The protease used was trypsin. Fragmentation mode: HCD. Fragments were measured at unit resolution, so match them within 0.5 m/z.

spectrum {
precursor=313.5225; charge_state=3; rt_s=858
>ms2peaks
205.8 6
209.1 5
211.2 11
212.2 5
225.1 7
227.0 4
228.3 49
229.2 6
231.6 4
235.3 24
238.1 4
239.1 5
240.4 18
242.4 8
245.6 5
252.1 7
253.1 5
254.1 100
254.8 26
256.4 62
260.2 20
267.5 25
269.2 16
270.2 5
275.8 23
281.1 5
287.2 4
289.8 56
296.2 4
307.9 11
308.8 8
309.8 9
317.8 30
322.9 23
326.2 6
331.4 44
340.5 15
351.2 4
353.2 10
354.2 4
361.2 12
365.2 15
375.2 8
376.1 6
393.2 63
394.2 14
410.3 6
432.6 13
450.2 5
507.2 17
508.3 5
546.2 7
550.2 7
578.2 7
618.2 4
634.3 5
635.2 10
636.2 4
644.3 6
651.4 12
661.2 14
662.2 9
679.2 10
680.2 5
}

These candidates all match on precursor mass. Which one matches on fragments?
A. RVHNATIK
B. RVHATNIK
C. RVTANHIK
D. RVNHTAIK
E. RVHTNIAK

The answer is RVHNATIK, option A. Ion matches (b and y): 12 for A, 7 for B, 4 for C, 8 for D and 5 for E.

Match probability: 99%
Assigned peaks:
a2	228.3
b2-17	239.1
b4^2	254.1
y2	260.2
b5^2	289.8
b6-18^2	331.4
b6^2	340.5
y3	361.2
a3	365.2
b3-18	375.2
b3	393.2
b3 13C	394.2
b4	507.2
b4 13C	508.3
y5	546.2